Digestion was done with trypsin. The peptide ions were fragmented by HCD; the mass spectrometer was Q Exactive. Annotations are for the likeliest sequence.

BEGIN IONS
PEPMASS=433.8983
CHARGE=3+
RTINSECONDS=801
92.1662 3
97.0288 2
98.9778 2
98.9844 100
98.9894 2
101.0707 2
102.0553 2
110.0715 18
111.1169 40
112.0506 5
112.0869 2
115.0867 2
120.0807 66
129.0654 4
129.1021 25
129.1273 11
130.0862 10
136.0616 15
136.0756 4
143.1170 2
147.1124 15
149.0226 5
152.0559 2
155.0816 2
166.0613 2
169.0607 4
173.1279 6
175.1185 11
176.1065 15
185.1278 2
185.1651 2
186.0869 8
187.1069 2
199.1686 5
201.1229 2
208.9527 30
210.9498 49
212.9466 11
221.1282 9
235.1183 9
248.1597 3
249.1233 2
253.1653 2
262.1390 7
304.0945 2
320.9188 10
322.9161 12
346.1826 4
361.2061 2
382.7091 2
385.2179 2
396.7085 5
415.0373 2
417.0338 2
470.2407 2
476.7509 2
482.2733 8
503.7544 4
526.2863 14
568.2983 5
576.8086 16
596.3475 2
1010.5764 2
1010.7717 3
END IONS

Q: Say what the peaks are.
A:
147.1124	y1 +K
262.1390	y2 +D
361.2061	y3 +V
476.7509	y8++
526.2863	y9++ +V
576.8086	y10++ +T
249.1233	b2 +FT
470.2407	b8++
129.1021	y1-H2O
130.0862	y1-NH3
568.2983	y10-NH3++
221.1282	a2
110.0715	imm H
112.0869	imm R-NH3
120.0807	imm F

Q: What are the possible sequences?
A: {"FTVNRSPHVDK": "confident"}

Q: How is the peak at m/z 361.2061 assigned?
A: The ion observed at m/z 361.2061 is y3. It represents the last 3 residues (VDK), charge 1+.

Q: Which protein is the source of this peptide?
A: Small ribosomal subunit protein uS10 (rpsJ, B8H4D3), residues 49 to 59.